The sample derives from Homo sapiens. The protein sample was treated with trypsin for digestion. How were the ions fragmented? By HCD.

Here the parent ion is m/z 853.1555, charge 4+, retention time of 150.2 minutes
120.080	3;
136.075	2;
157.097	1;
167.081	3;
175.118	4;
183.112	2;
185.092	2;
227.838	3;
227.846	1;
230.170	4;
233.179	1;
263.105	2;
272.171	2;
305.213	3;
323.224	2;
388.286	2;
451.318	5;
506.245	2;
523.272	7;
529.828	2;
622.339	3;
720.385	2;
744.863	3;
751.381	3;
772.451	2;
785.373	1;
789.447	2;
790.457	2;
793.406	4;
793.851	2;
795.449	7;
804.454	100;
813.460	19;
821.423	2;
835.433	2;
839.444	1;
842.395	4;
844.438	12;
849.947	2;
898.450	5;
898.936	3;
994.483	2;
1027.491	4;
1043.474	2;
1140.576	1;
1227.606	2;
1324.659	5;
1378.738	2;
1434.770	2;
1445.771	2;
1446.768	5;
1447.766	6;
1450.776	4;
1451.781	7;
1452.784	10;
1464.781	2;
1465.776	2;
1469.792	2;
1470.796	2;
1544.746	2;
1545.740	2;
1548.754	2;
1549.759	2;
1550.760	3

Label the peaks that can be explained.
120.080 -> immonium F, 136.075 -> immonium Y, 175.118 -> y1, 305.213 -> cleaved tag, 506.245 -> y4-17, 523.272 -> y4, 529.828 -> b4^2, 622.339 -> y5, 751.381 -> y6, 785.373 -> b8^2, 793.406 -> b9-98^2, 842.395 -> b9^2, 849.947 -> b10-98^2, 898.450 -> y7, 898.936 -> b10^2, 994.483 -> b12-98^2, 1027.491 -> y8, 1043.474 -> b12^2, 1140.576 -> y9, 1227.606 -> y10, 1324.659 -> y11

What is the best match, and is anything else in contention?
[TMTpro]-TK[TMTpro]GYNS[Phospho]DDNLC[Carbamidomethyl]EPSLEFEVPNHR (probable)

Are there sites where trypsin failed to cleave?
1; cleavage was missed after K2.

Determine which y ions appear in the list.
y1, y4, y5, y6, y7, y8, y9, y10 and y11.